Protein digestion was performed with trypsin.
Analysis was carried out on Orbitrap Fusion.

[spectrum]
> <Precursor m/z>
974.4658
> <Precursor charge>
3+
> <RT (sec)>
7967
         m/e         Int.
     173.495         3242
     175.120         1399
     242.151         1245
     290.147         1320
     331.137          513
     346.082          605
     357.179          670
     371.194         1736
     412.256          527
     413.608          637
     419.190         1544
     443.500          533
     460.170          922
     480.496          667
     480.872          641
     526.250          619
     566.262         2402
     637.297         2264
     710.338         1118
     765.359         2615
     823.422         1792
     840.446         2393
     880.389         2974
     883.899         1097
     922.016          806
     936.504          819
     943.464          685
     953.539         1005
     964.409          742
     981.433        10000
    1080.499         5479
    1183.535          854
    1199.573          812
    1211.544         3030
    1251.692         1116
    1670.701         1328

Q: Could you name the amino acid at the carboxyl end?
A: The residue is arginine (R).

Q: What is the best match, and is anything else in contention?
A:
1) LQELENLIANLGTGDEMVTDQAFEDR 99%

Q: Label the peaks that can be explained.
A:
  175.120 y1
  290.147 y2
  419.190 y3
  566.262 y4
  637.297 y5
  765.359 y6
  880.389 y7
  981.433 y8
  1080.499 y9
  1211.544 y10
  1670.701 y15
  242.151 b2
  371.194 b3
  840.446 b7
  953.539 b8
  1251.692 b11
  964.409 y8-NH3
  710.338 b6-NH3
  823.422 b7-NH3
  936.504 b8-NH3
  357.179 internal LEN
  412.256 internal NLIA

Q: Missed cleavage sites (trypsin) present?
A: The peptide contains none.